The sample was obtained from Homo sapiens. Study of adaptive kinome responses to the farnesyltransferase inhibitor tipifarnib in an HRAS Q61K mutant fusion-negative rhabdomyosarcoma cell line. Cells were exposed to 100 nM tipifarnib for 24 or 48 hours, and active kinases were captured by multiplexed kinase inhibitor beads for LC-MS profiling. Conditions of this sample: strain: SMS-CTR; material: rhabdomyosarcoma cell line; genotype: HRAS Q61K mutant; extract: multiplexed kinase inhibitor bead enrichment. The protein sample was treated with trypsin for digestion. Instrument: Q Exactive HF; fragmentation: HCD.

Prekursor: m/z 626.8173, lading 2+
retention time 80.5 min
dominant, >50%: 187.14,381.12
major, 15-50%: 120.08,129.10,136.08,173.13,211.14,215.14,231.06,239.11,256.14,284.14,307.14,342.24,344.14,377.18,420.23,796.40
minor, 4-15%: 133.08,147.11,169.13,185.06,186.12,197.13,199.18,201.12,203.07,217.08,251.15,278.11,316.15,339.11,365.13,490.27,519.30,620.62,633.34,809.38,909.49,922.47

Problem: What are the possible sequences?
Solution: DDLLYNVIC[Carbamidomethyl]K, 0.99

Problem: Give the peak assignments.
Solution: 147.11 (y1), 307.14 (y2), 420.23 (y3), 519.30 (y4), 633.34 (y5), 796.40 (y6), 909.49 (y7), 231.06 (b2), 344.14 (b3), 129.10 (y1-H2O), 203.07 (a2), 316.15 (a3), 377.18 (YNV internal), 490.27 (LYNV internal), 136.08 (immonium Y)

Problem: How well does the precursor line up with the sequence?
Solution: Theoretical m/z 626.8157; mass error +2.5 ppm.